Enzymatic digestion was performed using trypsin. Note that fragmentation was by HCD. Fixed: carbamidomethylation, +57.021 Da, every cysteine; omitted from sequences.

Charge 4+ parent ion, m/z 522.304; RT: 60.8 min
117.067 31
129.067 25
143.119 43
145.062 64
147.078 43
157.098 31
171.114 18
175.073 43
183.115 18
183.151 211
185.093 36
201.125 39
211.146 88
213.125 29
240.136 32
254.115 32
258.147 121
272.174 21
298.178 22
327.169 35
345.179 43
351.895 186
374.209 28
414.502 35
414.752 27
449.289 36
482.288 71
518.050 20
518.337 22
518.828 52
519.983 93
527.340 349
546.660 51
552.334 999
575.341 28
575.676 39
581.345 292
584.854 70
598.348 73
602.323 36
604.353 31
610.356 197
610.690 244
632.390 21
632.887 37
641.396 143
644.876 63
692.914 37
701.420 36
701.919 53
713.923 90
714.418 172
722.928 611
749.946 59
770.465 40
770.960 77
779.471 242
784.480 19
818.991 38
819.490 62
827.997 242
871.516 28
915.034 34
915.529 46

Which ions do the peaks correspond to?
117.067 -> a(2) | 143.119 -> int. GL-CO | 145.062 -> b(2) | 147.078 -> int. SS-CO | 157.098 -> int. SP-CO | 171.114 -> int. GL | 175.073 -> int. SS | 183.115 -> int. LS-H2O | 183.151 -> int. PI-CO | 185.093 -> int. SP | 201.125 -> int. LS | 211.146 -> int. PI | 240.136 -> b(3)-H2O | 258.147 -> b(3) | 272.174 -> y(2) | 298.178 -> int. SPI | 327.169 -> b(4)-H2O | 345.179 -> b(4) | 351.895 -> y(9)+++ | 374.209 -> int. PIY | 482.288 -> y(12)+++ | 518.050 -> parent-NH3++++ | 518.337 -> y(9)-H2O++ | 518.828 -> y(9)-NH3++ | 519.983 -> y(13)+++ | 527.340 -> y(9)++ | 552.334 -> y(14)+++ | 581.345 -> y(15)+++ | 584.854 -> y(10)++ | 602.323 -> int. PIYID | 610.356 -> y(16)+++ | 610.690 -> y(16)+++ 13C | 632.390 -> y(11)-H2O++ | 632.887 -> y(11)-NH3++ | 641.396 -> y(11)++ | 713.923 -> y(12)-H2O++ | 714.418 -> y(12)-NH3++ | 722.928 -> y(12)++ | 770.465 -> y(13)-H2O++ | 770.960 -> y(13)-NH3++ | 779.471 -> y(13)++ | 784.480 -> y(7) | 818.991 -> y(14)-H2O++ | 819.490 -> y(14)-NH3++ | 827.997 -> y(14)++ | 871.516 -> y(15)++ | 915.034 -> y(16)++ | 915.529 -> y(16)++ 13C

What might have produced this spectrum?
SGLSSPIYIDLRGIVSRPR 0.99

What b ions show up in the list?
b2, b3 and b4.

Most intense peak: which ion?
m/z 552.334 corresponds to y(14)+++, i.e. the last 14 residues (PIYIDLRGIVSRPR), charge 3+.

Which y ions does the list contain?
y2, y7, y9, y10, y11, y12, y13, y14, y15 and y16.

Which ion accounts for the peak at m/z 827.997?
The ion at m/z 827.997 is y(14)++, corresponding to the last 14 residues (PIYIDLRGIVSRPR), charge 2+.